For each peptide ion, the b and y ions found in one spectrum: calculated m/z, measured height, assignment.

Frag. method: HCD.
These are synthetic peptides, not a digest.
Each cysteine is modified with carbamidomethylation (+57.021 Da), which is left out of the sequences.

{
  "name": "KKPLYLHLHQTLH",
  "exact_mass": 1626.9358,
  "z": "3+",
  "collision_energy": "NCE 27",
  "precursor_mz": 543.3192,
  "ms2": {"129.102": [30, "b2^2"], "156.077": [28, "y1"], "257.197": [15, "b2"], "269.161": [2, "y2"], "318.167": [1, "y5^2"], "370.208": [2, "y3"], "374.709": [2, "y6^2"], "440.774": [4, "b7^2"], "443.238": [2, "y7^2"], "497.316": [3, "b8^2"], "498.267": [2, "y4"], "499.780": [1, "y8^2"], "581.312": [5, "y9^2"], "629.875": [1, "b10^2"], "635.326": [5, "y5"], "637.854": [3, "y10^2"], "680.398": [2, "b11^2"], "686.380": [100, "y11^2"], "736.940": [6, "b12^2"], "748.410": [4, "y6"], "750.428": [11, "y12^2"], "885.469": [4, "y7"], "998.553": [1, "y8"], "1161.616": [2, "y9"]}
}

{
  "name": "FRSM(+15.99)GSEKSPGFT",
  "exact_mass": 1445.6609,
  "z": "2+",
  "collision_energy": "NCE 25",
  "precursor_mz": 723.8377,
  "ms2": {"267.134": [10, "y2"], "304.177": [5, "b2"], "421.208": [100, "y4"], "508.240": [30, "y5"], "513.737": [8, "b9^2"], "562.264": [10, "b10^2"], "590.774": [8, "b11^2"], "650.304": [21, "y12^2"], "664.309": [86, "b12^2"], "811.340": [13, "b7"], "939.435": [29, "b8"], "1026.467": [66, "b9"], "1143.499": [6, "y11"]}
}

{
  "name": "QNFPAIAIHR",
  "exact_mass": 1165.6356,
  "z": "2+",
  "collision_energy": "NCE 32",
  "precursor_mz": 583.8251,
  "ms2": {"175.119": [25, "y1"], "243.109": [19, "b2"], "312.178": [5, "y2"], "389.240": [20, "y7^2"], "390.177": [9, "b3"], "425.262": [4, "y3"], "462.774": [5, "y8^2"], "496.299": [18, "y4"], "609.383": [16, "y5"], "680.420": [23, "y6"], "777.473": [100, "y7"], "924.541": [26, "y8"], "1038.584": [5, "y9"]}
}

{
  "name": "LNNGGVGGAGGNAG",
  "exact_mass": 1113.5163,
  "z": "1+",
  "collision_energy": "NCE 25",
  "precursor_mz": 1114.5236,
  "ms2": {"503.221": [15, "y7"], "560.242": [100, "y8"], "659.311": [22, "y9"], "669.331": [20, "b8"], "716.332": [17, "y10"], "740.369": [29, "b9"], "773.354": [37, "y11"], "887.397": [45, "y12"], "968.454": [39, "b12"], "1039.492": [37, "b13"]}
}

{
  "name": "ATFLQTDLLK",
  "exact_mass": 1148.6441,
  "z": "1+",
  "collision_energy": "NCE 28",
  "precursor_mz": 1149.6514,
  "ms2": {"147.113": [7, "y1"], "260.197": [7, "y2"], "320.160": [33, "b3"], "373.281": [30, "y3"], "433.245": [44, "b4"], "488.308": [39, "y4"], "561.303": [35, "b5"], "589.356": [86, "y5"], "662.351": [24, "b6"], "717.414": [48, "y6"], "777.378": [100, "b7"], "830.498": [32, "y7"], "890.462": [92, "b8"], "977.567": [31, "y8"], "1003.546": [42, "b9"], "1078.614": [8, "y9"]}
}

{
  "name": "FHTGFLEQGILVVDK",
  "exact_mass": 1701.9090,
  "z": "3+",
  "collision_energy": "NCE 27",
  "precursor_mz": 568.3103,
  "ms2": {"147.113": [7, "y1"], "262.140": [20, "y2"], "285.135": [12, "b2"], "287.184": [6, "y5^2"], "352.182": [7, "b6^2"], "361.208": [32, "y3"], "416.703": [19, "b7^2"], "436.266": [9, "y8^2"], "443.204": [3, "b4"], "460.277": [36, "y4"], "480.732": [6, "b8^2"], "509.243": [11, "b9^2"], "565.785": [3, "b10^2"], "573.361": [77, "y5"], "590.272": [47, "b5"], "622.327": [2, "b11^2"], "686.445": [19, "y6"], "703.356": [63, "b6"], "743.466": [100, "y7"], "832.399": [38, "b7"], "871.525": [34, "y8"], "960.457": [6, "b8"], "1000.567": [7, "y9"], "1017.479": [32, "b9"], "1130.563": [7, "b10"]}
}

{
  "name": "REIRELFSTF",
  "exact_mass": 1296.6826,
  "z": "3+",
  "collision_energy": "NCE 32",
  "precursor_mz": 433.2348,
  "ms2": {"166.086": [100, "y1"], "267.134": [12, "y2"], "278.172": [6, "b4^2"], "286.151": [8, "b2"], "342.693": [35, "b5^2"], "399.235": [42, "b3"], "472.769": [41, "b7^2"], "516.285": [43, "b8^2"], "566.809": [19, "b9^2"], "944.531": [3, "b7"]}
}

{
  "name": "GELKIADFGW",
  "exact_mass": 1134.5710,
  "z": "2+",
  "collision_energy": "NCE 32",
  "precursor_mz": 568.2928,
  "ms2": {"187.071": [18, "b2"], "205.097": [100, "y1"], "262.119": [92, "y2"], "300.155": [14, "b3"], "409.187": [6, "y3"], "428.250": [12, "b4"], "466.248": [2, "b9^2"], "541.334": [23, "b5"], "595.251": [1, "y5"], "612.372": [19, "b6"], "708.335": [2, "y6"], "727.398": [31, "b7"], "836.430": [17, "y7"], "874.467": [14, "b8"], "931.488": [29, "b9"], "949.514": [15, "y8"]}
}

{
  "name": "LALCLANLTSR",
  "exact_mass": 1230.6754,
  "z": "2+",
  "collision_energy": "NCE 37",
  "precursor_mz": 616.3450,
  "ms2": {"175.119": [13, "y1"], "185.128": [61, "b2"], "262.151": [8, "y2"], "298.213": [12, "b3"], "363.199": [17, "y3"], "387.727": [1, "y7^2"], "458.243": [7, "b4"], "467.742": [4, "y8^2"], "476.283": [14, "y4"], "590.326": [35, "y5"], "661.363": [100, "y6"], "774.447": [94, "y7"], "934.477": [97, "y8"], "1047.562": [36, "y9"], "1118.599": [14, "y10"]}
}

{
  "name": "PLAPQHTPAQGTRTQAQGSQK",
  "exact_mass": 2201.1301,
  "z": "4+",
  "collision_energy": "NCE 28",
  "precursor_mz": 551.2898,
  "ms2": {"147.113": [2, "y1"], "211.144": [20, "b2"], "282.181": [12, "b3"], "322.679": [16, "b6^2"], "373.203": [42, "b7^2"], "419.225": [1, "y4"], "457.248": [1, "b9^2"], "486.587": [22, "y14^3"], "507.293": [7, "b5"], "520.269": [6, "y15^3"], "547.283": [65, "y5"], "565.956": [3, "y16^3"], "581.302": [5, "y11^2"], "595.311": [1, "b17^3"], "608.642": [1, "y17^3"], "640.993": [38, "y18^3"], "644.352": [4, "b6"], "645.331": [8, "y12^2"], "664.672": [63, "y19^3"], "680.850": [5, "y13^2"], "702.366": [17, "y20^3"], "729.376": [100, "y14^2"], "745.399": [4, "b7"], "779.900": [11, "y15^2"], "848.430": [6, "y16^2"], "912.459": [1, "y17^2"], "964.490": [1, "b19^2"]}
}